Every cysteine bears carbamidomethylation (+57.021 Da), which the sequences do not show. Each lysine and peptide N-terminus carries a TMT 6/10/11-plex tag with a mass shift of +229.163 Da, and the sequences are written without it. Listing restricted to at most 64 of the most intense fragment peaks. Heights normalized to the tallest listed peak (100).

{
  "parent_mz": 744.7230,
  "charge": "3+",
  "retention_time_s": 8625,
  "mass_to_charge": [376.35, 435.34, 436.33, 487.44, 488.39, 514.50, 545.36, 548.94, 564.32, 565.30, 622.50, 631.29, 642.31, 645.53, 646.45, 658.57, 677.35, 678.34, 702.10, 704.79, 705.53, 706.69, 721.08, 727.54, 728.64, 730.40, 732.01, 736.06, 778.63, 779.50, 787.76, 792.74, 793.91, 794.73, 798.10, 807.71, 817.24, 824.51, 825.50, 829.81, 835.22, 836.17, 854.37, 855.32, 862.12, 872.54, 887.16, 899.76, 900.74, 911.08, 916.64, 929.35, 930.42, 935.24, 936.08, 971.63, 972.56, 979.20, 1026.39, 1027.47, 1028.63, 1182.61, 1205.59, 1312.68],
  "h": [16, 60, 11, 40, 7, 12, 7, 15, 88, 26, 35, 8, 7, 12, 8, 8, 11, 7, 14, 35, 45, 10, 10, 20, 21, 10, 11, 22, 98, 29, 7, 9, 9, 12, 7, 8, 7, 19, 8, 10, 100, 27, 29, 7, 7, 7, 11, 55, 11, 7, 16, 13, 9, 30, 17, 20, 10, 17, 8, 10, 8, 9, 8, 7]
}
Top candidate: TGVPGGSEISFFFLEPYR [high]
Calculated mass: 2231.1466 Da
Share of listed intensity explained: 54%
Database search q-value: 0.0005
From protein: Multiple epidermal growth factor-like domains protein 8 (MEGF8, Q7Z7M0)
Measured neutral mass: 2231.147 Da
Ions assigned:
435.34  y3
564.32  y4
677.35  y5
824.51  y6
971.63  y7
1205.59  y9
487.44  b3
514.50  b9++
631.29  b11++
704.79  b12++
778.63  b13++
835.22  b14++
899.76  b15++
548.94  b10-H2O++
622.50  b11-H2O++
436.33  y3 M+1
488.39  b3 M+1
565.30  y4 M+1
825.50  y6 M+1
972.56  y7 M+1

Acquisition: The specimen is from Homo sapiens. Peptides were generated by digestion with trypsin. Instrument used: Orbitrap Fusion. Fragmentation used: CID. Fragment masses are of low resolution, good to about 0.5 m/z.